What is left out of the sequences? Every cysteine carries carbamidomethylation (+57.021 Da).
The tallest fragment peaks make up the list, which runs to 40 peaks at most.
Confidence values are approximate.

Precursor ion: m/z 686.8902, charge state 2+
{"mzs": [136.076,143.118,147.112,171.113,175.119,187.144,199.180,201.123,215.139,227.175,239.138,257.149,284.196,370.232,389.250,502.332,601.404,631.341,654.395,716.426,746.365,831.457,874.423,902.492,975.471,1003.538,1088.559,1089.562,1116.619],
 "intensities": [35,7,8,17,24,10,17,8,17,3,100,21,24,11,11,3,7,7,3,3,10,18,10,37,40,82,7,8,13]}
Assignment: [Acetyl]-TLLTADDVLNKK - almost certain, 99%
Modified residues: acetylation on the N-terminus | Explained intensity: 64% | Cleavages seen: 9 of 11 | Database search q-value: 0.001 | Residues whose order the peaks leave open: T1-L2, N10-K11
Explained peaks:
ion	m/z
y1+	147.112
y3+	389.250
y4+	502.332
y5+	601.404
y6+	716.426
y7+	831.457
y8+	902.492
y9+	1003.538
y10+	1116.619
b2+	257.149
b3+	370.232
b2-H2O+	239.138
int(LT-CO)	187.144
int(LL-CO)	199.180
int(LT)	215.139
int(LL)	227.175

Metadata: Protease for the digest: trypsin. The spectra were recorded on Q Exactive.